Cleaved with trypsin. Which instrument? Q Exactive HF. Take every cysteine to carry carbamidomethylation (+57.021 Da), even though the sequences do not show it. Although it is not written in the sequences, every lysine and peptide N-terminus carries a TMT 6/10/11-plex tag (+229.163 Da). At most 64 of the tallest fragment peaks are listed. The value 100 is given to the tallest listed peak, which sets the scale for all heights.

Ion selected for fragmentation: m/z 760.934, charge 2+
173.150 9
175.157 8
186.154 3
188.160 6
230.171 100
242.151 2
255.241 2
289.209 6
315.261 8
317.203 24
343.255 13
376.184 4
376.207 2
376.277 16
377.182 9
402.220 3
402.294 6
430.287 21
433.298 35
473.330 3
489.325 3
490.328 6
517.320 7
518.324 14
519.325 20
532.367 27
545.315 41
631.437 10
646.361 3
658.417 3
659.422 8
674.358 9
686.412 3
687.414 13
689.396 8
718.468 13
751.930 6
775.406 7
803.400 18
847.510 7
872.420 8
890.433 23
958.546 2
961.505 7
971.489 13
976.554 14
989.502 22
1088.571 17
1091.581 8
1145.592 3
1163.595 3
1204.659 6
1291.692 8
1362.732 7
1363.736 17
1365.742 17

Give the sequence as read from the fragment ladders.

Precursor m/z = 760.934, charge = 2+, neutral mass = 1519.853 Da.

The y-ion series, read from the C-terminus, with a start of 19.018 (water plus a proton):
y1 376.277: +357.259 = K(+229.16)
y2 433.298: +57.021 = G
y3 532.367: +99.069 = V
y4 631.437: +99.070 = V
y5 718.468: +87.031 = S
y6 847.510: +129.042 = E
y7 976.554: +129.044 = E
y8 1091.581: +115.027 = D
y9 1204.659: +113.078 = L/I
Delta mass, final y ion to intact peptide (MH+): 316.20 = S with the terminal +229.16

b series, N-terminal end first, starting from the mass of a proton (1.007):
b1 317.203: +316.196 = S with the terminal +229.16
b2 430.287: +113.084 = L/I
b3 545.315: +115.028 = D
b4 674.358: +129.043 = E
b5 803.400: +129.042 = E
b6 890.433: +87.033 = S
b7 989.502: +99.069 = V
b8 1088.571: +99.069 = V
b9 1145.592: +57.021 = G
Final b -> MH+ less water: 357.26 = K(+229.16)

Match: SLDEESVVGK, calculated mass 1519.850 Da. Note that the steps do not separate L from I.

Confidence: 0.99
Ions assigned:
- y1, 376.277
- y2, 433.298
- y3, 532.367
- y4, 631.437
- y5, 718.468
- y6, 847.510
- y7, 976.554
- y8, 1091.581
- y9, 1204.659
- b1, 317.203
- b2, 430.287
- b3, 545.315
- b4, 674.358
- b5, 803.400
- b6, 890.433
- b7, 989.502
- b8, 1088.571
- b9, 1145.592
- y7-18, 958.546
- b6-18, 872.420
- b7-18, 971.489
- a1, 289.209
- a2, 402.294
- a3, 517.320
- a4, 646.361
- a5, 775.406
- a7, 961.505
- precursor-18^2+, 751.930
- intact tag, 230.171